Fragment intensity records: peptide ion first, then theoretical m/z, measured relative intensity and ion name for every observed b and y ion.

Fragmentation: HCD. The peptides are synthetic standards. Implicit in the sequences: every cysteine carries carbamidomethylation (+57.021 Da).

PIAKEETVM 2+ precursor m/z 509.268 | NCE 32
150.058 100 y1
211.144 36 b2
249.127 23 y2
282.181 15 b3
334.684 3 b6++
350.174 2 y3
385.208 27 b7++
410.276 15 b4
434.742 9 b8++
539.319 13 b5
668.361 24 b6
736.355 7 y6
769.409 62 b7
807.392 43 y7
868.477 22 b8
920.476 13 y8

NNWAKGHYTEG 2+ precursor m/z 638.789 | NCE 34
205.082 12 y2
229.093 100 b2
306.130 23 y3
396.188 8 y7++
404.696 29 b7++
415.172 45 b3
469.193 22 y4
524.746 9 y9++
606.252 14 y5
663.273 20 y6
791.368 43 y7
808.385 27 b7
862.405 50 y8
1048.485 23 y9

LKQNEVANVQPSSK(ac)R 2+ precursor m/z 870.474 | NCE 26
175.119 11 y1
242.186 20 b2
370.245 14 b3
432.257 3 y3
484.288 2 b4
613.330 15 b5
616.341 100 y5
712.399 29 b6
744.400 58 y6
749.884 10 y13++
783.436 20 b7
813.932 22 y14++
843.468 16 y7
897.479 8 b8
957.511 37 y8
996.547 26 b9
1028.548 71 y9
1124.606 40 b10
1127.617 34 y10
1256.659 14 y11
1370.702 26 y12
1498.761 19 y13

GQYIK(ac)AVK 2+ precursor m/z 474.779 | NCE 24
147.113 10 y1
186.087 49 b2
246.181 4 y2
317.218 8 y3
349.151 10 b3
382.239 10 y6++
446.269 2 y7++
462.235 1 b4
487.324 21 y4
600.408 30 y5
632.340 1 b5
703.377 2 b6
763.471 100 y6
802.446 3 b7

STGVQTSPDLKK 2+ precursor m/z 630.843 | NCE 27
147.113 13 y1
189.087 20 b2
246.108 33 b3
275.208 13 y2
345.177 37 b4
388.292 17 y3
458.759 17 y8++
473.235 13 b5
508.293 10 y9++
536.803 83 y10++
574.283 7 b6
587.327 20 y11++
600.372 33 y5
661.315 3 b7
687.404 43 y6
788.451 83 y7
873.395 3 b9
916.510 100 y8
986.479 7 b10
1015.578 7 y9
1072.600 33 y10
1114.574 7 b11

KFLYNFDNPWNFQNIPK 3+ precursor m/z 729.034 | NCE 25
147.113 14 y1
244.166 82 y2
357.250 5 y3
389.255 6 b3
521.753 17 b8++
570.280 14 b9++
572.301 70 y9++
599.351 18 y5
720.341 8 b11++
746.420 36 y6
860.462 96 y7
914.926 8 b14++
928.456 21 b7
971.468 25 b15++
1042.499 100 b8
1046.542 21 y8
1143.595 26 y9

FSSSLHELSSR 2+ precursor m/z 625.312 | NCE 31
175.119 7 y1
235.108 19 b2
262.151 5 y2
322.140 1 b3
349.183 17 y3
364.688 44 y6++
409.172 3 b4
421.230 12 y7++
462.267 28 y4
464.746 16 y8++
508.262 52 y9++
522.256 2 b5
551.778 60 y10++
591.310 55 y5
659.315 10 b6
728.369 100 y6
788.357 7 b7
841.453 21 y7
901.441 5 b8
928.485 19 y8
988.473 1 b9
1015.517 32 y9
1102.549 13 y10

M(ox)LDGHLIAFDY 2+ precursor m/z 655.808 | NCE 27
182.081 53 y1
261.127 9 b2
297.108 100 y2
342.163 3 b6++
376.154 2 b3
398.705 8 b7++
434.223 27 b8++
444.177 17 y3
507.758 6 b9++
515.214 12 y4
565.271 44 b10++
570.234 10 b5
628.298 1 y5
683.318 25 b6
796.402 68 b7
867.439 70 b8
935.462 2 y8
1014.508 57 b9
1050.489 9 y9
1129.535 46 b10
1163.573 2 y10

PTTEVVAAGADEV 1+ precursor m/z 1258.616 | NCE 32
199.108 12 b2
300.155 14 b3
429.198 100 b4
528.266 91 b5
561.251 3 y6
627.335 30 b6
632.289 3 y7
698.372 15 b7
769.409 5 b8
826.430 3 b9

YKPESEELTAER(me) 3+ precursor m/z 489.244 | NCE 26
189.135 6 y1
195.113 2 b3++
245.635 12 y4++
292.166 16 b2
302.177 6 y5++
318.177 12 y2
367.671 5 b6++
389.214 45 y3
432.193 11 b7++
474.735 6 y8++
490.262 100 y4
518.261 2 b4
539.259 2 b9++
587.783 14 y10++
603.346 28 y5
605.293 2 b5
651.830 3 y11++
732.389 11 y6
734.336 10 b6
863.378 41 b7
948.463 4 y8
976.462 9 b8
1077.506 1 y9

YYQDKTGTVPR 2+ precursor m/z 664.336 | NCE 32
175.119 11 y1
272.172 42 y2
327.134 34 b2
371.240 9 y3
379.730 8 y7++
437.243 4 y8++
455.193 12 b3
472.288 8 y4
501.272 35 y9++
529.309 60 y5
570.219 12 b4
582.804 70 y10++
630.357 100 y6
698.314 4 b5
758.452 60 y7
799.362 8 b6
873.479 84 y8
1001.537 65 y9
1056.500 3 b9
1164.601 5 y10

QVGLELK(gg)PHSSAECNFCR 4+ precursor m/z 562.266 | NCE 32
175.119 29 y1
228.134 19 b2
241.613 8 y3++
285.156 9 b3
335.150 74 y2
378.649 9 y5++
398.240 4 b4
482.218 99 y3
527.282 9 b5
596.261 100 y4
640.366 9 b6
682.777 13 y11++
745.884 9 b13++
756.292 41 y5
803.846 5 y12++
1130.435 6 y9
1364.547 6 y11

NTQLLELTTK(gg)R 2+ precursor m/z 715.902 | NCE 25
175.119 11 y1
216.098 11 b2
344.156 32 b3
417.257 9 y2
457.241 49 b4
518.305 23 y3
570.325 17 b5
608.356 17 y9++
619.352 50 y4
658.880 21 y10++
699.367 16 b6
732.436 52 y5
812.451 11 b7
861.479 85 y6
913.499 5 b8
974.563 100 y7
1087.647 56 y8
1215.706 12 y9
1256.684 3 b10

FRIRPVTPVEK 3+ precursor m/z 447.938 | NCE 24
147.113 23 y1
435.769 9 b7++
533.830 41 b9++
598.351 100 b10++